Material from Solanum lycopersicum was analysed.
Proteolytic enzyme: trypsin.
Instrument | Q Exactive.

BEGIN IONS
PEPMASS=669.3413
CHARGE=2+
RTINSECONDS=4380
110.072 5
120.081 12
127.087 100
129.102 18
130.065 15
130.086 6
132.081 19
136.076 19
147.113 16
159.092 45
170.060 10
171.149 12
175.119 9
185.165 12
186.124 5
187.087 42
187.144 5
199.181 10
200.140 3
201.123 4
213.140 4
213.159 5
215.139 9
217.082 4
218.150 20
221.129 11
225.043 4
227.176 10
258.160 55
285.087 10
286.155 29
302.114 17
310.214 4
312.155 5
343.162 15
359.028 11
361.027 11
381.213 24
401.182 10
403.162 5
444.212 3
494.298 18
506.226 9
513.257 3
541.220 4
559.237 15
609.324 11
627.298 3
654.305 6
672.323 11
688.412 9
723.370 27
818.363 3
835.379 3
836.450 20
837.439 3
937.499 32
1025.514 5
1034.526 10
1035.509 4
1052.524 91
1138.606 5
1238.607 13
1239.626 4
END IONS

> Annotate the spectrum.
129.10 = y(1)-H2O, 130.09 = y(1)-NH3, 136.08 = imm Y, 147.11 = y(1), 159.09 = imm W, 187.14 = internal TL-CO, 200.14 = y(2)-H2O, 201.12 = y(2)-NH3, 215.14 = internal TL, 217.08 = internal DT, 218.15 = y(2), 258.16 = a(2), 286.16 = b(2), 302.11 = internal WD, 343.16 = internal LND, 381.21 = y(3), 401.18 = b(3), 403.16 = internal WDT, 444.21 = internal DTLN, 494.30 = y(4), 506.23 = internal NDLY, 609.32 = y(5), 723.37 = y(6), 836.45 = y(7), 937.50 = y(8), 1035.51 = y(9)-NH3, 1052.52 = y(9), 1238.61 = y(10)

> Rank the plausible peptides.
VWDTLNDLYAK, high, 99%

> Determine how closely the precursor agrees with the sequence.
The calculated m/z is 669.3404, so the error is +1.3 ppm.

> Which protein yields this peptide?
ATP-dependent Clp protease proteolytic subunit (LOC101262101, A0A3Q7FYJ3), residues 170 to 180.